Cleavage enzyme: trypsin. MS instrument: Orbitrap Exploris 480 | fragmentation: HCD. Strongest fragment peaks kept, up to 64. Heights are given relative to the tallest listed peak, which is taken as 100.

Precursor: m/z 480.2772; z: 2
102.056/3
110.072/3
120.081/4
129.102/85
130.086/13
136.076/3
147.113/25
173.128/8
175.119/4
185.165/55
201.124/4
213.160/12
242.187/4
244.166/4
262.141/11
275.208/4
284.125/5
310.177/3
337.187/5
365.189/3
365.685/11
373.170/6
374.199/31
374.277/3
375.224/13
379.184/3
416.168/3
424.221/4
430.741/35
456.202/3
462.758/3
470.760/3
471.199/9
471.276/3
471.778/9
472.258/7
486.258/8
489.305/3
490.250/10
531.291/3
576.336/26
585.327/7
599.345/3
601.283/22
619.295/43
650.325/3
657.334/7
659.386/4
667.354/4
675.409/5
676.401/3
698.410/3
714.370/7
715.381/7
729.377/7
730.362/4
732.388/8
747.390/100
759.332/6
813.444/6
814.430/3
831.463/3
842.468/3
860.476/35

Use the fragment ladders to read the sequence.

At charge 2+, a precursor m/z of 480.2772 gives a neutral mass of 958.540 Da.

The y series is read from the C-terminus and starts from water plus a proton (19.018):
y1 147.113: +128.095 = K
y2 262.141: +115.028 = D
y3 375.224: +113.083 = L/I
y4 490.250: +115.026 = D
y5 619.295: +129.045 = E
y6 747.390: +128.095 = K
y7 860.476: +113.086 = L/I
Going from the last y ion to the whole peptide (MH+): 99.07 = V

b series, N-terminal end first, starting from the mass of a proton (1.007):
b2 213.160: +212.153 = possibly L/I + V
b 585.327: +372.167 = perhaps W + W
b 698.410: +113.083 = L/I
b 813.444: +115.034 = D
Whole peptide (MH+, less water) minus the last b ion: 128.09 = K

The matching peptide is VLKEDIDK; 958.534 Da is its calculated mass. The mass differences alone cannot distinguish L from I.

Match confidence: 99%
Identified fragments: 147.113 y1 | 262.141 y2 | 375.224 y3 | 490.250 y4 | 619.295 y5 | 747.390 y6 | 374.199 y6 2+ | 860.476 y7 | 430.741 y7 2+ | 213.160 b2 | 585.327 b5 | 698.410 b6 | 813.444 b7 | 129.102 y1-H2O | 130.086 y1-NH3 | 601.283 y5-H2O | 729.377 y6-H2O | 730.362 y6-NH3 | 365.685 y6-NH3 2+ | 842.468 y7-H2O | 185.165 a2 | 242.187 internal LK | 373.170 internal KED | 486.258 internal LKED | 102.056 immonium E